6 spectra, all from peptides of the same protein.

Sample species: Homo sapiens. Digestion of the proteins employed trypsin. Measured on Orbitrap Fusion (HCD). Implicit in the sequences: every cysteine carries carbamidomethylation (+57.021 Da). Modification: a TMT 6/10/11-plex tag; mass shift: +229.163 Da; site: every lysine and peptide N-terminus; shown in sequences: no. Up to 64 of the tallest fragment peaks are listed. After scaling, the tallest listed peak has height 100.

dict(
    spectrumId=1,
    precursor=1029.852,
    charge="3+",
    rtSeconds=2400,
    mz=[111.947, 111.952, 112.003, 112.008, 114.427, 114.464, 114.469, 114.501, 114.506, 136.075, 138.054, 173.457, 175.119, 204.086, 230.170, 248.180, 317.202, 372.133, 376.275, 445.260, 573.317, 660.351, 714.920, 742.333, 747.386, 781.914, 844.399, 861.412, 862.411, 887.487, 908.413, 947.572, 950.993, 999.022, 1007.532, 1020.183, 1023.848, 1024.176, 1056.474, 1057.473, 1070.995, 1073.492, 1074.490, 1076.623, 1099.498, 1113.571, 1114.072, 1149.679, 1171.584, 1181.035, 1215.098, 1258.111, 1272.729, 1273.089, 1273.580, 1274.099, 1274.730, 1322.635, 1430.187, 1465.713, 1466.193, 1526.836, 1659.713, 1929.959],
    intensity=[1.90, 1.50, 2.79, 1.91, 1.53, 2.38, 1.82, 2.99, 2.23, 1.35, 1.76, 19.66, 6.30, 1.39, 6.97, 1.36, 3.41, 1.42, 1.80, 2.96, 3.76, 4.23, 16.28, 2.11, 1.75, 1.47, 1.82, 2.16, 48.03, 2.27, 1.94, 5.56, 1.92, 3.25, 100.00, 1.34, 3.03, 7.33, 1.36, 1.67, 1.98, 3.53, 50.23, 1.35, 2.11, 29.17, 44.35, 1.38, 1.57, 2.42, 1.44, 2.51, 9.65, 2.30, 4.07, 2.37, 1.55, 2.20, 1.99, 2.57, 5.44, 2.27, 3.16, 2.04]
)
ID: SQQSSDPDPNCVDRPVEGYLAVAVVR (0.99)
What each peak is:
136.075,imm Y
175.119,y1
230.170,intact tag
317.202,b1
372.133,internal PNC
445.260,b2
573.317,b3
660.351,b4
714.920,y13 2+
742.333,internal PNCVDR
747.386,b5
844.399,b6-H2O
862.411,b6
908.413,b14 2+
947.572,y9
999.022,y18-NH3 2+
1007.532,y18 2+
1023.848,p-H2O 3+
1024.176,p-NH3 3+
1056.474,b8-H2O
1057.473,b8-NH3
1070.995,b17 2+
1074.490,b8
1076.623,y10
1099.498,b18 2+
1113.571,y20 2+
1114.072,y20 2+ isotope
1181.035,b19 2+
1258.111,y23 2+
1272.729,y12
1273.089,b21 2+
1273.580,b21 2+ isotope
1322.635,b22 2+
1526.836,y14-NH3
1659.713,b13

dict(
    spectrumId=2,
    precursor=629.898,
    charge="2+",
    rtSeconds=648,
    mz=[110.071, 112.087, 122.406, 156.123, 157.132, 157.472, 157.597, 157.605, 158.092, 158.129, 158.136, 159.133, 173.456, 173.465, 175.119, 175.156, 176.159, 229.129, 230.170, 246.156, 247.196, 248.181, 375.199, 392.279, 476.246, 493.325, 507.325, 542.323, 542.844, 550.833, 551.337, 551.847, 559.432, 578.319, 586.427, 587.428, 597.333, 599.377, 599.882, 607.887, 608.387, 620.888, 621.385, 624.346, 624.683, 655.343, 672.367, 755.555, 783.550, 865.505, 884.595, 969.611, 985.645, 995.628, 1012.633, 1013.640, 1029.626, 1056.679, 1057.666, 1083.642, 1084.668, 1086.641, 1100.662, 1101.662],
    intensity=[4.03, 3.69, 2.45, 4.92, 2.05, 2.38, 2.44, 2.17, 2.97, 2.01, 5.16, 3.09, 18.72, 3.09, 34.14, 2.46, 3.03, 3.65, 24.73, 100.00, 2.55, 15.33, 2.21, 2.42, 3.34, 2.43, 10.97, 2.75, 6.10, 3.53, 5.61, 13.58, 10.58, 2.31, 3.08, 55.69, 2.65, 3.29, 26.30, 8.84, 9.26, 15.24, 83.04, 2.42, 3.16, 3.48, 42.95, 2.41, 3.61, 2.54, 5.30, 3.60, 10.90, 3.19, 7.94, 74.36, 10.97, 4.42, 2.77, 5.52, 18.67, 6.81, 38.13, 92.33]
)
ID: KPVTEAR (0.98)
What each peak is:
112.087,imm R-NH3
158.092,y1-NH3
175.119,y1
229.129,y2-NH3
230.170,intact tag
246.156,y2
375.199,y3
476.246,y4
507.325,b5 2+
542.844,b6 2+
559.432,a1
587.428,b1
620.888,p-H2O 2+
621.385,p-NH3 2+
655.343,y6-NH3
672.367,y6
755.555,a3
783.550,b3
884.595,b4
985.645,a5
995.628,b5-H2O
1013.640,b5
1056.679,a6
1084.668,b6

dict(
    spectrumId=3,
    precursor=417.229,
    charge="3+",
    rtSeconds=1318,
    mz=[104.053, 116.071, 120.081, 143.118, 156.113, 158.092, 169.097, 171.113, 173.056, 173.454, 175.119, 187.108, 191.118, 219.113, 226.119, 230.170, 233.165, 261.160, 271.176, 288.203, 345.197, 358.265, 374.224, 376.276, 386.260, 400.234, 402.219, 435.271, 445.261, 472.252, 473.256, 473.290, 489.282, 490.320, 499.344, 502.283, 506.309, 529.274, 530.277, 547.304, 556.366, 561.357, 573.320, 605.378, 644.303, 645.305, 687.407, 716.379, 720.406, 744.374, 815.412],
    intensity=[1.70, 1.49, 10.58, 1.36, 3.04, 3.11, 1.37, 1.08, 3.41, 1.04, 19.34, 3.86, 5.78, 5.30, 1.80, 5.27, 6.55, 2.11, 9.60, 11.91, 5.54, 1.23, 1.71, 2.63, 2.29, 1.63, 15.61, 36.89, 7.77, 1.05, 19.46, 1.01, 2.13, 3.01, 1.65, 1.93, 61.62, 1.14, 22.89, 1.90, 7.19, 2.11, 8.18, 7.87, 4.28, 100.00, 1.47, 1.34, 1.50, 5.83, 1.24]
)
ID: DGAGDVAFIR (0.99)
What each peak is:
120.081,imm F
143.118,internal VA-CO
158.092,y1-NH3
171.113,internal VA
173.056,internal GD
175.119,y1
191.118,internal AF-CO
219.113,internal AF
230.170,intact tag
233.165,internal FI-CO
261.160,internal FI
271.176,y2-NH3
288.203,y2
345.197,b1
374.224,a2
402.219,b2
435.271,y3
445.261,a3
473.256,b3
489.282,y4-NH3
502.283,a4
506.309,y4
530.277,b4
605.378,y5
645.305,b5
716.379,a6
720.406,y6
744.374,b6
815.412,b7

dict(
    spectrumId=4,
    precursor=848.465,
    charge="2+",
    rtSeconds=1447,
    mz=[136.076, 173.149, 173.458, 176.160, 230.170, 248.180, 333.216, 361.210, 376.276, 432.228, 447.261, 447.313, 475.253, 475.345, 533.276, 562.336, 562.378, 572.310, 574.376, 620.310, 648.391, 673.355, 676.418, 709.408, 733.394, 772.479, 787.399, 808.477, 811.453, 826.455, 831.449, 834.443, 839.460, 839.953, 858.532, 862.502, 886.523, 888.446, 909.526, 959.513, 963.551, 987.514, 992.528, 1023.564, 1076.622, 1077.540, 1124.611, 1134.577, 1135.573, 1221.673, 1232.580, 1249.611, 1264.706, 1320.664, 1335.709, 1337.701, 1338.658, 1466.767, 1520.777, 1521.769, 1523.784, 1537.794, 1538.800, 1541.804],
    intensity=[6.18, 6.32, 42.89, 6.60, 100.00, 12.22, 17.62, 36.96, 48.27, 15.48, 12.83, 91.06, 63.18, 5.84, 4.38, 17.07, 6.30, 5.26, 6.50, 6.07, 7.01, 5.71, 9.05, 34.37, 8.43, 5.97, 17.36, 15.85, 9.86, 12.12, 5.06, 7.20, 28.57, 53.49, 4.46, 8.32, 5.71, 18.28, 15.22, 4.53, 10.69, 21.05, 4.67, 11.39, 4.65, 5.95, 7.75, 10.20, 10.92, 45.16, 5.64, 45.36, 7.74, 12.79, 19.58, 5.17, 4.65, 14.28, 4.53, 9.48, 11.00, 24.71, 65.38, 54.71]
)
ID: SDTSLTWNSVK (0.90)
What each peak is:
230.170,intact tag
376.276,y1
432.228,b2
475.345,y2
533.276,b3
562.378,y3
620.310,b4
676.418,y4
733.394,b5
834.443,b6
839.460,p-H2O 2+
839.953,p-NH3 2+
862.502,y5
963.551,y6
1076.622,y7
1134.577,b8
1135.573,b8 isotope
1264.706,y9
1320.664,b10

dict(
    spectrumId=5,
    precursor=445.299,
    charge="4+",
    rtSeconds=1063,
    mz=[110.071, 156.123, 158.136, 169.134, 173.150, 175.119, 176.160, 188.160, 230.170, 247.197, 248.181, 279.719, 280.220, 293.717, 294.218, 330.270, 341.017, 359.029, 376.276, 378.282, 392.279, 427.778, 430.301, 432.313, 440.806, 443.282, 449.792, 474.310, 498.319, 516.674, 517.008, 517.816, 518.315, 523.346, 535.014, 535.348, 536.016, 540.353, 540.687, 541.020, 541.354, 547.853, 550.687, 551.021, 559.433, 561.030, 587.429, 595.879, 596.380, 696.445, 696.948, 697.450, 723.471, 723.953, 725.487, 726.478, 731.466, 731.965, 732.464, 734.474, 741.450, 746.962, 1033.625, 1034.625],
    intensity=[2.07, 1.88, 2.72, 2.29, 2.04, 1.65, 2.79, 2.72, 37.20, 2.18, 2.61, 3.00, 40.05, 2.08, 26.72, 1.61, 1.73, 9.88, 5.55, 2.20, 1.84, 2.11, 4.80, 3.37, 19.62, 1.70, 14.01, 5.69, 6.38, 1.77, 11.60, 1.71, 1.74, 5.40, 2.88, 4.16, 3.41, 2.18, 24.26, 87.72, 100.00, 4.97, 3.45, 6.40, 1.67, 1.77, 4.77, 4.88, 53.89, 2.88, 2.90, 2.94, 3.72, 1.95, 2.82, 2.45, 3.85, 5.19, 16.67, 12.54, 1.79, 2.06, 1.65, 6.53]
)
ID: KPVDKFK (0.99)
What each peak is:
230.170,intact tag
294.218,b1 2+
376.276,y1
392.279,b3 2+
440.806,y3 2+
449.792,b4 2+
498.319,y4 2+
523.346,y2
547.853,y5 2+
559.433,a1
587.429,b1
596.380,y6 2+

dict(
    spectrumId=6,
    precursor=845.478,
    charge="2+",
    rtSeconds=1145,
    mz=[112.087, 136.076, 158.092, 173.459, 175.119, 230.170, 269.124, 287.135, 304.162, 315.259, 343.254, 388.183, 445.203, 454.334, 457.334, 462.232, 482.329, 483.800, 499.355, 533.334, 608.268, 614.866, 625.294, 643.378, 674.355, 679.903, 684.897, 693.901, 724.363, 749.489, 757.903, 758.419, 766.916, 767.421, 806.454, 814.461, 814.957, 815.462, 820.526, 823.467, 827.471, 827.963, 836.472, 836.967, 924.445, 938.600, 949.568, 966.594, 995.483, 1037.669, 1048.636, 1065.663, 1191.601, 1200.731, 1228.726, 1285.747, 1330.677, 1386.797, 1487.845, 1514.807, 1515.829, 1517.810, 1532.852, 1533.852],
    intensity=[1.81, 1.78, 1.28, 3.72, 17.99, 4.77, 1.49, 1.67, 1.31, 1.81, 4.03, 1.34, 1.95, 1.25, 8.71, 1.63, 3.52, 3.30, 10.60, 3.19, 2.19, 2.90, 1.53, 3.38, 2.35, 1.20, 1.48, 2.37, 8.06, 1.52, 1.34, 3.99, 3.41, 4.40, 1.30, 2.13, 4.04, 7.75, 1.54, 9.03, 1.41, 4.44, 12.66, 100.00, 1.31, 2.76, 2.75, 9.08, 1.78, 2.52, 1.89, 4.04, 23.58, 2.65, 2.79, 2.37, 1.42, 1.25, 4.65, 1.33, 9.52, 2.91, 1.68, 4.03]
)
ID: LRPVAAEVYGTER (0.99)
What each peak is:
112.087,imm R-NH3
136.076,imm Y
158.092,y1-NH3
175.119,y1
230.170,intact tag
287.135,y2-NH3
304.162,y2
315.259,a1
343.254,b1
388.183,y3-NH3
445.203,y4-NH3
462.232,y4
482.329,b2-NH3
483.800,b7 2+
499.355,b2
533.334,b8 2+
608.268,y5-NH3
614.866,b9 2+
625.294,y5
643.378,b10 2+
674.355,y12 2+
684.897,b11-H2O 2+
693.901,b11 2+
724.363,y6
749.489,b5-NH3
758.419,b12 2+
820.526,b6-NH3
836.472,p-H2O 2+
836.967,p-NH3 2+
924.445,y8
938.600,a7
949.568,b7-NH3
966.594,b7
995.483,y9
1037.669,a8
1048.636,b8-NH3
1065.663,b8
1191.601,y11
1200.731,a9
1228.726,b9
1285.747,b10
1330.677,y12-NH3
1386.797,b11
1487.845,a12
1515.829,b12

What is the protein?
Lactotransferrin (LTF, P02788).

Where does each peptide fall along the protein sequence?
LRPVAAEVYGTER (93-105), DGAGDVAFIR (220-229), KPVDKFK (256-262), SQQSSDPDPNCVDRPVEGYLAVAVVR (436-461), SDTSLTWNSVK (463-473), KPVTEAR (600-606).

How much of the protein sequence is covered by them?
74 of 710 residues; coverage 10%.